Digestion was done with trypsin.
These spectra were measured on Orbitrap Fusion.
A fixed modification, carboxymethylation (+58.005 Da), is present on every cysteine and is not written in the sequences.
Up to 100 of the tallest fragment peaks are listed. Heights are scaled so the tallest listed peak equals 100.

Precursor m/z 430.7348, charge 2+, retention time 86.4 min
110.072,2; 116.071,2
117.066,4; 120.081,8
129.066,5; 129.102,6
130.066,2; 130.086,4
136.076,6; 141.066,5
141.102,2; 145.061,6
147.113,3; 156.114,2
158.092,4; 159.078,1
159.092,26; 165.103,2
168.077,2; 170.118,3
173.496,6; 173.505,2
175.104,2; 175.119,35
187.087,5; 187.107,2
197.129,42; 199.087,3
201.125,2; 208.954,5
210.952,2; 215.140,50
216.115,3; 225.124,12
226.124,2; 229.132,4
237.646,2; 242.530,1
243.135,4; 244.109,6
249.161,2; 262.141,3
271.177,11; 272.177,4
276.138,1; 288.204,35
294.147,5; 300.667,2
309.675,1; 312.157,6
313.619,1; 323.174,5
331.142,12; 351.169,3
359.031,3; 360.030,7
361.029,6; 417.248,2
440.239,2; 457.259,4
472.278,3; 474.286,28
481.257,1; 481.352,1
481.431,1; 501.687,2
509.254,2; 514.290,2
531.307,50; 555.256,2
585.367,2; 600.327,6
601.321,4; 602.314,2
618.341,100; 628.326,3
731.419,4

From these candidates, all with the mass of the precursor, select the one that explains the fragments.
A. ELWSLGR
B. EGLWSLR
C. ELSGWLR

C. Matched ions (b and y): 5 for A, 3 for B and 8 for C.

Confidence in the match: 99%
Interpreted peaks:
175.119	y1
288.204	y2
474.286	y3
531.307	y4
618.341	y5
309.675	y5 2+
731.419	y6
243.135	b2
158.092	y1-NH3
271.177	y2-NH3
457.259	y3-NH3
600.327	y5-H2O
300.667	y5-H2O 2+
225.124	b2-H2O
312.157	b3-H2O
555.256	b5-H2O
215.140	a2
117.066	SG-CO internal
145.061	SG internal
201.125	LS internal
216.115	GW-CO internal
244.109	GW internal
331.142	SGW internal
159.092	imm(W)